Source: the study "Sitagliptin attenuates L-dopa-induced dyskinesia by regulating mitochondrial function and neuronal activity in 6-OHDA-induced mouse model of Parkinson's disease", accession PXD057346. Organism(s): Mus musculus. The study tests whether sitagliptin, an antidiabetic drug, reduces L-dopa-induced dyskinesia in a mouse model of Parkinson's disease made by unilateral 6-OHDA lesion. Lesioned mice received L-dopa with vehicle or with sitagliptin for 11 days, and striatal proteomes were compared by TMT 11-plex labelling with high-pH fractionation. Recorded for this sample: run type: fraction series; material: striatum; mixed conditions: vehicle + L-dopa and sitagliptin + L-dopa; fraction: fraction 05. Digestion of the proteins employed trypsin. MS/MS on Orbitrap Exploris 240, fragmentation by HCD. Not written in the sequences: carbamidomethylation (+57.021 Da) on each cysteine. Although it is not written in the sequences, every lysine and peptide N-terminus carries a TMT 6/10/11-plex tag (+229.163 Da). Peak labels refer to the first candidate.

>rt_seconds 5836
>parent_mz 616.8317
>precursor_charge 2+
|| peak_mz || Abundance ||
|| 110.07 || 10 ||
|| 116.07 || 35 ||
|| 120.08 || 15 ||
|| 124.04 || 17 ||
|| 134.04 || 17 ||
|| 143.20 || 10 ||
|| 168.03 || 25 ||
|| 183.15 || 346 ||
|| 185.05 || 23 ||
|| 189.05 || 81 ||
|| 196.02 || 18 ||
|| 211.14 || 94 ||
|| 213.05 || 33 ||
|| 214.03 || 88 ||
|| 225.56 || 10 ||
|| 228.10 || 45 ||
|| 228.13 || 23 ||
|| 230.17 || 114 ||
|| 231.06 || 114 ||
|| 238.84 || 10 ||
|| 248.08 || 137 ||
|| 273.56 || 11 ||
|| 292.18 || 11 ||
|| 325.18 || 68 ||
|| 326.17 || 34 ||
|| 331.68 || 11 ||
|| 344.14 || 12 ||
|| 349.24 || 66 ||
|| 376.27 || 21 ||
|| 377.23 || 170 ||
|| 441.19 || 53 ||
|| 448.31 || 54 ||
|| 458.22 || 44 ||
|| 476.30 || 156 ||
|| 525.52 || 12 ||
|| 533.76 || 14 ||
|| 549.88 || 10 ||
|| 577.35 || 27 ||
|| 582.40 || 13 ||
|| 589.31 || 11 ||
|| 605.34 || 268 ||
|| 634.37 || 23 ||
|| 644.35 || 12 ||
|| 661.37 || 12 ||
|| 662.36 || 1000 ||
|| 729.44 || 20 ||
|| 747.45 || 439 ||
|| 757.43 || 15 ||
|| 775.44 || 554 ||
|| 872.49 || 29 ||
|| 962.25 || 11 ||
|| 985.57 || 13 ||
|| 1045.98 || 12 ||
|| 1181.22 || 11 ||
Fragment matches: imm(F) (120.08); y1 (134.04); internal-LP-CO (183.15); internal-LP (211.14); internal-IN (228.13); cleaved tag (230.17); y2-NH3 (231.06); y2 (248.08); internal-PIN (325.18); y3-NH3 (344.14); a1 (349.24); b1 (377.23); y4-NH3 (441.19); a2 (448.31); y4 (458.22); b2 (476.30); a3 (577.35); b3 (605.34); a4 (634.37); b4-H2O (644.35); b4 (662.36); a5 (747.45); b5-H2O (757.43); b5 (775.44); b6 (872.49); b7 (985.57)
Ranking:
1. FVEGLPIND (99%)
PTMs: only the fixed ones | Formula: C54[13C]4H90N11[15N]O17 | Bond coverage: 8 of 8 | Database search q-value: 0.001 | Protein: Malate dehydrogenase, cytoplasmic (Mdh1, P14152) | Residues: 299-307 | Neutral mass: 1231.649 Da | Order not fixed by the main ion series: none